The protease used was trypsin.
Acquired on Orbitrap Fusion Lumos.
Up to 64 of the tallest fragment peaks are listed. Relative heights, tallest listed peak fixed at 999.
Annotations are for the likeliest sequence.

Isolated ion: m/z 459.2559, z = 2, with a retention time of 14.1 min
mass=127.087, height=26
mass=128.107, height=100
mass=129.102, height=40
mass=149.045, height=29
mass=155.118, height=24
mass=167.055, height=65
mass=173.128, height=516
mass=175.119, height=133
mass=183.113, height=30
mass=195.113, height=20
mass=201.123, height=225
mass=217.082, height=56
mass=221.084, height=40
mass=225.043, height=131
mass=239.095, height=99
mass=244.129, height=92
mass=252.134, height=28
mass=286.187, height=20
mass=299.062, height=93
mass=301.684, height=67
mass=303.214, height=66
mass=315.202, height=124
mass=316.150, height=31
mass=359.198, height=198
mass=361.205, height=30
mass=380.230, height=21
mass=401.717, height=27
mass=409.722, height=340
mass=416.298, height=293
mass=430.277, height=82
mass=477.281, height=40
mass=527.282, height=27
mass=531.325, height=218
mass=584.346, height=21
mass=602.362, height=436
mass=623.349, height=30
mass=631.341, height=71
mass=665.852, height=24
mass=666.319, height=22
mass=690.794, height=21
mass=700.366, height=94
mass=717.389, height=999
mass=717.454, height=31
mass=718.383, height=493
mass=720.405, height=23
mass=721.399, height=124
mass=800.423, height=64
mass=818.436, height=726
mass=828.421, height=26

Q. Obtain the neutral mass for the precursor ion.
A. 916.497 Da. Working: subtract the proton mass 1.00728 from the m/z, then multiply by 2.

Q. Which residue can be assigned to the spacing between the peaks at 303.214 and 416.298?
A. Gap: 113.084 | Match: leucine or isoleucine (L/I) | Residue mass: 113.084

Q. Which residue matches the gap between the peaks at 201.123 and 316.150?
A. Difference 115.027, in line with aspartate (D) (residue mass 115.027).

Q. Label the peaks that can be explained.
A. {"175.12": "y1", "303.21": "y2", "416.30": "y3", "531.33": "y4", "602.36": "y5", "301.68": "y5^2", "717.39": "y6", "359.20": "y6^2", "818.44": "y7", "409.72": "y7^2", "201.12": "b2", "316.15": "b3", "286.19": "y2-17", "584.35": "y5-18", "700.37": "y6-17", "800.42": "y7-18", "183.11": "b2-18", "173.13": "a2", "217.08": "int(TD)"}

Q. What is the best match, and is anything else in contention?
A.
1) VTDADLKR (0.99)

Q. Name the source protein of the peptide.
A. T-complex protein 1 subunit eta (SS50377_11183, V6LVA0), residues 319 to 326.